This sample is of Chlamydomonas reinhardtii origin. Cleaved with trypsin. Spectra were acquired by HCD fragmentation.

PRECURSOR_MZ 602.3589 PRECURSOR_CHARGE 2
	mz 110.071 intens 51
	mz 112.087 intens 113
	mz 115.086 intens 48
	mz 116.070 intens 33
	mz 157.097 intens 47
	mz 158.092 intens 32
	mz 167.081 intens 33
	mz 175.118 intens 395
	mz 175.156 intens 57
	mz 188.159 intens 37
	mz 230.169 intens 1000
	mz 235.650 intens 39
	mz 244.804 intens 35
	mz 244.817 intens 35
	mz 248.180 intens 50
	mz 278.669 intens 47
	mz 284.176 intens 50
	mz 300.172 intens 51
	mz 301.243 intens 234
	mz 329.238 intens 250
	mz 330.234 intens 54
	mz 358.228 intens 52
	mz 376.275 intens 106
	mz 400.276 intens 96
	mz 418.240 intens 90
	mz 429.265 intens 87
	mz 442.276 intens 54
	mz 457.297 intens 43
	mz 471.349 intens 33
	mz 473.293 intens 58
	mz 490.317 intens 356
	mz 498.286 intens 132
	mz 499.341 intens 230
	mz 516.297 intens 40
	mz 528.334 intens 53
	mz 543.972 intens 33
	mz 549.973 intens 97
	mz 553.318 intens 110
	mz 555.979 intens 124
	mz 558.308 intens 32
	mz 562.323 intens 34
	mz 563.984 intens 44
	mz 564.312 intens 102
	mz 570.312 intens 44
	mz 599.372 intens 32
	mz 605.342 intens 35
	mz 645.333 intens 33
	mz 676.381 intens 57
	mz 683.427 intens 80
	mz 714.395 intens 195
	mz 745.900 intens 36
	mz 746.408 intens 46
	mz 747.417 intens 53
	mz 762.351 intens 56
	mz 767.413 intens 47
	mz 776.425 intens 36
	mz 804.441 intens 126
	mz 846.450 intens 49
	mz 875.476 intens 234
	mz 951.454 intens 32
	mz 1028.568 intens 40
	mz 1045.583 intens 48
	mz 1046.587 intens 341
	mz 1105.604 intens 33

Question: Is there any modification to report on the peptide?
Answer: Yes, it is modified: a TMT 6/10/11-plex tag on the N-terminus and a TMT 6/10/11-plex tag on K8.

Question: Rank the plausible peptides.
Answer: [TMT6plex]-VAGAADNK[TMT6plex], probability 99%

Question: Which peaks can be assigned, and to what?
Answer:
230.169,whole tag
301.243,a1
329.238,b1
376.275,y1
400.276,b2
457.297,b3
473.293,y2-NH3
490.317,y2
528.334,b4
599.372,b5
605.342,y3
676.381,y4
714.395,b6
747.417,y5
804.441,y6
875.476,y7

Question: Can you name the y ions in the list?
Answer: y1, y2, y3, y4, y5, y6 and y7.

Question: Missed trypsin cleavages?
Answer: No, none.

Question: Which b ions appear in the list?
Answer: b1, b2, b3, b4, b5 and b6.

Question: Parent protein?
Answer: CBS domain-containing protein (CHLRE_12g528000v5, A8J5B8), residues 305 to 312.